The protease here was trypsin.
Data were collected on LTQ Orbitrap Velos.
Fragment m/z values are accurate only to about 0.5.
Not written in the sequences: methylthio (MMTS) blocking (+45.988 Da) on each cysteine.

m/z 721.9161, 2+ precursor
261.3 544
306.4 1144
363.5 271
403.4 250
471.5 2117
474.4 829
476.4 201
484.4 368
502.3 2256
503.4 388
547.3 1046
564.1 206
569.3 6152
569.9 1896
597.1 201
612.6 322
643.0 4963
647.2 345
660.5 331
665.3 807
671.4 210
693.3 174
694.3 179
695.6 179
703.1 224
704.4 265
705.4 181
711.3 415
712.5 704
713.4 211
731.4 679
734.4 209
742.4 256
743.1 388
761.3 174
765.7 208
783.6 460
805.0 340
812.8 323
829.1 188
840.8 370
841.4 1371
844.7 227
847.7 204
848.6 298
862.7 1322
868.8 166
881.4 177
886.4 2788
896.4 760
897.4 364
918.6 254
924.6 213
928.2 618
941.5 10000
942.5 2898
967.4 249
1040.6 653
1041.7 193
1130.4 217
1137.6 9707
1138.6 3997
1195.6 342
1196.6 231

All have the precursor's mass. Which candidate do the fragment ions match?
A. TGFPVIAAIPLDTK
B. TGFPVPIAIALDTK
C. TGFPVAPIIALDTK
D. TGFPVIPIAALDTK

Option B: TGFPVPIAIALDTK.

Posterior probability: 0.99
Peak annotations: {"941.5": "y9", "1137.6": "y11", "569.3": "y11²⁺", "643.0": "y12²⁺", "1138.6": "y11 M+1", "942.5": "y9 M+1", "502.3": "b5", "471.5": "y9²⁺", "547.3": "y5", "474.4": "a5", "896.4": "b9", "712.5": "b7", "731.4": "y7", "1040.6": "y10", "503.4": "b5 M+1", "484.4": "b5-H2O", "897.4": "b9 M+1", "1195.6": "b12", "660.5": "y6", "967.4": "b10", "1196.6": "b12 M+1", "844.7": "y8", "924.6": "y9-NH3", "671.4": "y13²⁺", "476.4": "y4", "1041.7": "y10 M+1", "694.3": "b7-H2O"}